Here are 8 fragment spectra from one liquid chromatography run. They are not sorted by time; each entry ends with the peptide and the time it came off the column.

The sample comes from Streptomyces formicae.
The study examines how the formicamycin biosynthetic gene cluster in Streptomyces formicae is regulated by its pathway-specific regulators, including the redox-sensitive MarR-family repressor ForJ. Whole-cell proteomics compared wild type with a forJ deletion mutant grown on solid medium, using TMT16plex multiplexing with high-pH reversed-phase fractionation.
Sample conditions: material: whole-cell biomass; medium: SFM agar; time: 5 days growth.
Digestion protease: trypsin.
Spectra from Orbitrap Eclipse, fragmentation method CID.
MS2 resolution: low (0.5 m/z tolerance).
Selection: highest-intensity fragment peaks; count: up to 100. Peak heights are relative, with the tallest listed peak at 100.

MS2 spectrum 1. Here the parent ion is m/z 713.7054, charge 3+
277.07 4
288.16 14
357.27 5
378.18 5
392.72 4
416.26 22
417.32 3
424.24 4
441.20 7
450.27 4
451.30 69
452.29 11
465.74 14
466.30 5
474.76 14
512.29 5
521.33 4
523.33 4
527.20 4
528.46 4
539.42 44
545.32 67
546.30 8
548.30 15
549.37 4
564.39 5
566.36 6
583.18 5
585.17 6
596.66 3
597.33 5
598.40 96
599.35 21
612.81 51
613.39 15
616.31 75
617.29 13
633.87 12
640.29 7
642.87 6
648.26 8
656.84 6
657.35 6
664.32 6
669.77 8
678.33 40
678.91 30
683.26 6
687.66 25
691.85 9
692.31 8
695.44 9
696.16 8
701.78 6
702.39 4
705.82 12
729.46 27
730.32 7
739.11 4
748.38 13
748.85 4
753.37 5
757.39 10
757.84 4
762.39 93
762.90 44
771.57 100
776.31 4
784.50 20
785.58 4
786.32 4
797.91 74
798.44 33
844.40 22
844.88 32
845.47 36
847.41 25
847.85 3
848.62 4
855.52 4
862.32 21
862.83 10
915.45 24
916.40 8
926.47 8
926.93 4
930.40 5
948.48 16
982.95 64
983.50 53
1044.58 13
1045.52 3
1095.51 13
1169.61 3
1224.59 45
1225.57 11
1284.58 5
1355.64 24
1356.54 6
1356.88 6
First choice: (tmtpro)-GQEEVTFEWLAEQLR
Match confidence: near certain
Fragment annotation: 288.16 y2, 416.26 y3, 417.32 y3 iso1, 474.76 b6^2+, 539.42 b7-H2O^2+, 545.32 y4, 546.30 y4 iso1, 548.30 b7^2+, 612.81 b8^2+, 616.31 y5, 617.29 y5 iso1, 705.82 b9^2+, 729.46 y6, 748.38 b4, 753.37 b10-H2O^2+, 762.39 b10^2+, 797.91 b11^2+, 847.41 b5, 862.32 b12^2+, 915.45 y7, 916.40 y7 iso1, 926.47 b13^2+, 948.48 b6, 982.95 b14^2+, 1044.58 y8, 1045.52 y8 iso1, 1095.51 b7, 1224.59 b8, 1225.57 b8 iso1
tR = 100.2 min

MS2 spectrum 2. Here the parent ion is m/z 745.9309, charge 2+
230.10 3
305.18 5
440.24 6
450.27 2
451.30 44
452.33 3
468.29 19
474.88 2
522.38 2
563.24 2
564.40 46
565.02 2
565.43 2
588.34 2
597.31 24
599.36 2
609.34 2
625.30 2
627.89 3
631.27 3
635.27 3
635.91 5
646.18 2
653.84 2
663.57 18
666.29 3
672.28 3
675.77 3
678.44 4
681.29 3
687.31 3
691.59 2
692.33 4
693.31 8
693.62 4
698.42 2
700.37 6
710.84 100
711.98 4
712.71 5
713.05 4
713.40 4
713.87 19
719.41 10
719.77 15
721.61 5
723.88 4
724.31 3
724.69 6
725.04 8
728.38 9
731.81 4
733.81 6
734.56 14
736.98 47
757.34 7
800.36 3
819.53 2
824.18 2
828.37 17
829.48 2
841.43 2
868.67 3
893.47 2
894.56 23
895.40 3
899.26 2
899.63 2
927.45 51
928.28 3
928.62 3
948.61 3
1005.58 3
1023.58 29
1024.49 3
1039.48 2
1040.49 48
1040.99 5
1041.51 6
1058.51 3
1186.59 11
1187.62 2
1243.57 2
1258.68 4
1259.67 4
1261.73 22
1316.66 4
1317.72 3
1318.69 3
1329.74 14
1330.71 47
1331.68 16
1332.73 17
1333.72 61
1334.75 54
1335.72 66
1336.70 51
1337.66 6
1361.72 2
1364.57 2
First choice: (tmtpro)-YEC(cam)AVLK(tmtpro)
Match confidence: near certain
Fragment annotation: 440.24 a1, 451.30 y1, 452.33 y1 iso1, 468.29 b1, 564.40 y2, 597.31 b2, 663.57 y3, 734.56 y4, 736.98 precursor-H2O^2+, 757.34 b3, 800.36 a4, 828.37 b4, 829.48 b4 iso1, 894.56 y5, 895.40 y5 iso1, 927.45 b5, 928.28 b5 iso1, 1005.58 y6-H2O, 1023.58 y6, 1024.49 y6 iso1, 1040.49 b6
tR = 64.2 min

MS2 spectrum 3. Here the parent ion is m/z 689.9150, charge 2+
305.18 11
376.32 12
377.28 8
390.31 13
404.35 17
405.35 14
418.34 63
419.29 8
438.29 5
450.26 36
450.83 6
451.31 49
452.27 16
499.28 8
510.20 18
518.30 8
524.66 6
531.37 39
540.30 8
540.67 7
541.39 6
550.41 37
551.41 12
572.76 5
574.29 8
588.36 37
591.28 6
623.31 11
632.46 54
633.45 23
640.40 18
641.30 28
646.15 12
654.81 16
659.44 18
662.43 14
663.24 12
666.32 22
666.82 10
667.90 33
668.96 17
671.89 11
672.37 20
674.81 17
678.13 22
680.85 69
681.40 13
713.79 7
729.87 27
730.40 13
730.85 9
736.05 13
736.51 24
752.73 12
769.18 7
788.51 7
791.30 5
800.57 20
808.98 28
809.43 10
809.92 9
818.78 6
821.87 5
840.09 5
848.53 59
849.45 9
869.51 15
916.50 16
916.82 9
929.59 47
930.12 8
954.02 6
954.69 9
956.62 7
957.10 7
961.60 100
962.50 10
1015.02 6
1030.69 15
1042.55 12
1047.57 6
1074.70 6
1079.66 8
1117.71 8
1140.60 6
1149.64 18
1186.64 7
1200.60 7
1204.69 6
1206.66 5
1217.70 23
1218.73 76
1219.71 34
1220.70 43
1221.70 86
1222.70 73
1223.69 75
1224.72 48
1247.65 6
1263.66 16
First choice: (tmtpro)-LIGVLETSSR
Match confidence: near certain
Fragment annotation: 390.31 a1, 418.34 b1, 419.29 b1 iso1, 450.26 y4, 531.37 b2, 588.36 b3, 659.44 a4, 680.85 precursor-H2O^2+, 800.57 b5, 848.53 y8, 849.45 y8 iso1, 929.59 b6, 961.60 y9, 962.50 y9 iso1, 1030.69 b7, 1117.71 b8, 1186.64 b9-H2O, 1204.69 b9
tR = 80.4 min

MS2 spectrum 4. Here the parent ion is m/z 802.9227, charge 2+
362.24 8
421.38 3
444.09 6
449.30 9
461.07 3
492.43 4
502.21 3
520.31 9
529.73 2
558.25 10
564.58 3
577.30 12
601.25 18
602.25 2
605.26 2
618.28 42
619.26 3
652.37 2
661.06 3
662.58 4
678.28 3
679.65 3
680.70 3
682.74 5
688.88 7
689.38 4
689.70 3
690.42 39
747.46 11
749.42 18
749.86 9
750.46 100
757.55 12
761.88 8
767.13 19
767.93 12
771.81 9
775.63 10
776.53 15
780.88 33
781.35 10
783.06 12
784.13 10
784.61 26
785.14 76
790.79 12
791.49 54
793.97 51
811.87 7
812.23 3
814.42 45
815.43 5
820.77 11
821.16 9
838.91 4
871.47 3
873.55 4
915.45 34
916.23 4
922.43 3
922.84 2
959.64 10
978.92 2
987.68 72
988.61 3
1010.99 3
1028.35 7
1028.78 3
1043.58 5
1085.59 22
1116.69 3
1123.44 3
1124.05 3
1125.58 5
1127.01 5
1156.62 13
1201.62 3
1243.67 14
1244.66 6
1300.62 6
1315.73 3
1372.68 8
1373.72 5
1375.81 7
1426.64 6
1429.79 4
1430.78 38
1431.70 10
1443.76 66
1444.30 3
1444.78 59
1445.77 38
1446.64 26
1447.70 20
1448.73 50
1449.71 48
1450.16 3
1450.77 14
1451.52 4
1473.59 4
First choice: (tmtpro)-GSAGLTPVPC(cam)ADR
Match confidence: near certain
Fragment annotation: 362.24 b1, 421.38 a2, 449.30 b2, 492.43 a3, 520.31 b3, 577.30 b4, 601.25 y5-NH3, 602.25 y5-NH3 iso1, 618.28 y5, 619.26 y5 iso1, 690.42 b5, 791.49 b6, 793.97 precursor-H2O^2+, 814.42 y7, 815.43 y7 iso1, 915.45 y8, 959.64 a8, 987.68 b8, 988.61 b8 iso1, 1085.59 y10, 1156.62 y11, 1243.67 y12, 1244.66 b10, 1315.73 b11, 1430.78 b12, 1431.70 b12 iso1
tR = 53.9 min

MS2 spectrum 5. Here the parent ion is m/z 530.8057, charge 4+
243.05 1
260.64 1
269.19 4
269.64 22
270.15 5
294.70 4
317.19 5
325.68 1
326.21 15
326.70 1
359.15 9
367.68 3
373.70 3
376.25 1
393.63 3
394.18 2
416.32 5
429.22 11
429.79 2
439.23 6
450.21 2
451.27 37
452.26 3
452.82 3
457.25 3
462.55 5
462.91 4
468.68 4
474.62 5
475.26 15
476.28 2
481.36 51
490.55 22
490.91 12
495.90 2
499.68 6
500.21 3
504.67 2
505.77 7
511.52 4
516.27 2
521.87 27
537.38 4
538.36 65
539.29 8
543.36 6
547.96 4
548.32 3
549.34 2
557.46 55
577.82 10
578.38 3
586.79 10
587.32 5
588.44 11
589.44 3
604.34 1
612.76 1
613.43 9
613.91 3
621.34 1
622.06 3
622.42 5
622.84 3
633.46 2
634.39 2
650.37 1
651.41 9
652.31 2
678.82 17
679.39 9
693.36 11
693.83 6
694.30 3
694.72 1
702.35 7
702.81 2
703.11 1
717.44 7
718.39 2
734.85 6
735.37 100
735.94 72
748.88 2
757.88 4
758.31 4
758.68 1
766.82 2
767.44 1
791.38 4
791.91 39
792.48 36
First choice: (tmtpro)-AVLEC(cam)AGVHDILSK(tmtpro)
Match confidence: near certain
Fragment annotation: 269.64 y2^2+, 326.21 y3^2+, 451.27 y1, 452.26 y1 iso1, 457.25 b2-H2O, 475.26 b2, 476.28 b2 iso1, 538.36 y2, 539.29 y2 iso1, 577.82 y8-H2O^2+, 586.79 y8^2+, 588.44 b3, 589.44 b3 iso1, 613.43 y9-H2O^2+, 651.41 y3, 652.31 y3 iso1, 678.82 b10^2+, 693.36 y10-H2O^2+, 702.35 y10^2+, 717.44 b4, 718.39 b4 iso1, 735.37 b11^2+, 791.91 b12^2+
tR = 76.6 min

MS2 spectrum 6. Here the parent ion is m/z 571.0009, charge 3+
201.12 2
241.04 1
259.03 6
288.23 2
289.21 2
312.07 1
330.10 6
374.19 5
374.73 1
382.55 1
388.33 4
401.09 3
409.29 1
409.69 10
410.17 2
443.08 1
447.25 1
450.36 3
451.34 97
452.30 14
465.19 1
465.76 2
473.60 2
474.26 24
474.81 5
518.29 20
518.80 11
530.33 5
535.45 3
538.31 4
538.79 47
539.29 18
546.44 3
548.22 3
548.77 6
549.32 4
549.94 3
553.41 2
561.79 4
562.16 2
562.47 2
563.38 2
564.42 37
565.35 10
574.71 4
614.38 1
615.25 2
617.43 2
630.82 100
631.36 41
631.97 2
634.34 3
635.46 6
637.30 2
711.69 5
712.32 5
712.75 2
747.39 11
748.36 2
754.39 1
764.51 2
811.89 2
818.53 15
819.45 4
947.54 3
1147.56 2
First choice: (tmtpro)-SQNLAEEAIK(tmtpro)
Match confidence: near certain
Fragment annotation: 409.69 b5^2+, 451.34 y1, 452.30 y1 iso1, 538.79 b7^2+, 546.44 y2-H2O, 564.42 y2, 565.35 y2 iso1, 630.82 b9^2+, 634.34 b3, 635.46 y3, 747.39 b4, 748.36 b4 iso1, 764.51 y4, 818.53 b5, 819.45 b5 iso1, 947.54 b6, 1147.56 b8
tR = 62.0 min

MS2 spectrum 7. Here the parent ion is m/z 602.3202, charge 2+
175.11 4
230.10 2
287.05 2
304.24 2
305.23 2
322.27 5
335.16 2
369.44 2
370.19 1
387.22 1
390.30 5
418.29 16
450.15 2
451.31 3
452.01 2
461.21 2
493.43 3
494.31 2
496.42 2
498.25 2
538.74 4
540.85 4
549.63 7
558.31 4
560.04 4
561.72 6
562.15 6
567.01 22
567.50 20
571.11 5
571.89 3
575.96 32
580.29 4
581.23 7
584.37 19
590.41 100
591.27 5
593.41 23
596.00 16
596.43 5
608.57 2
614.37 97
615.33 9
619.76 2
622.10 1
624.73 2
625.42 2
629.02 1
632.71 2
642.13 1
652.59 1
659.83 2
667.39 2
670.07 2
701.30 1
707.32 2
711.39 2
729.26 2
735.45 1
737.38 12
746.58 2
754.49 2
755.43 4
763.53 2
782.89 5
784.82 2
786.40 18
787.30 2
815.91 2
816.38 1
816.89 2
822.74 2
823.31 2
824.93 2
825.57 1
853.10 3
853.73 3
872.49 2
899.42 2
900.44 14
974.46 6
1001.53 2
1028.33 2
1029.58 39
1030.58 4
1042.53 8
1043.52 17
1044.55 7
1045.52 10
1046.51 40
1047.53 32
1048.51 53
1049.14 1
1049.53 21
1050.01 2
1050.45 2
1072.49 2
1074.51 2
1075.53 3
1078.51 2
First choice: (tmtpro)-IGDFYER
Match confidence: near certain
Fragment annotation: 175.11 y1, 390.30 a1, 418.29 b1, 590.41 b3, 591.27 b3 iso1, 593.41 precursor-H2O^2+, 596.43 y4-H2O, 614.37 y4, 615.33 y4 iso1, 737.38 b4, 786.40 y6, 787.30 y6 iso1, 900.44 b5, 1029.58 b6, 1030.58 b6 iso1
tR = 67.0 min

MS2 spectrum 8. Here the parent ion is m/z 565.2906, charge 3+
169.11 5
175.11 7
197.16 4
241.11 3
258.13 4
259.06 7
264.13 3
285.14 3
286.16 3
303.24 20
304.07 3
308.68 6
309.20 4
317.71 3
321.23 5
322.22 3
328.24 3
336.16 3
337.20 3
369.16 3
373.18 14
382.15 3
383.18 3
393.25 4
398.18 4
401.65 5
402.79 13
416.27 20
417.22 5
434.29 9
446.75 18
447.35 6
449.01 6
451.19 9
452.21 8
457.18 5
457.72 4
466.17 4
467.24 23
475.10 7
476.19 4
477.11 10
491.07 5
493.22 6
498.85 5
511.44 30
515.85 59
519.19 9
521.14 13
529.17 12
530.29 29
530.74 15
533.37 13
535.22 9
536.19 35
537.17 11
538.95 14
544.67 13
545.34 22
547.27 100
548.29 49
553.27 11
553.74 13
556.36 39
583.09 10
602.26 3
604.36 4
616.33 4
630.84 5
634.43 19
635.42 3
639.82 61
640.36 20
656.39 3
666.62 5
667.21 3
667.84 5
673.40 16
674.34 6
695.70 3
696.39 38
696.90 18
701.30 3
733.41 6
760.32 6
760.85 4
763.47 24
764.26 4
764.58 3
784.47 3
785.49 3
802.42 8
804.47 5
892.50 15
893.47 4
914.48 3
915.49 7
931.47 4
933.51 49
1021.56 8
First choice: (tmtpro)-DLTEEEQELQR
Match confidence: near certain
Fragment annotation: 175.11 y1, 286.16 y2-NH3, 303.24 y2, 337.20 y5^2+, 416.27 y3, 417.22 y3 iso1, 446.75 b5^2+, 511.44 b6^2+, 530.74 y8^2+, 533.37 b2, 545.34 y4, 634.43 b3, 635.42 b3 iso1, 639.82 b8^2+, 673.40 y5, 674.34 y5 iso1, 696.39 b9^2+, 763.47 b4, 802.42 y6, 892.50 b5, 893.47 b5 iso1, 931.47 y7, 1021.56 b6
tR = 59.2 min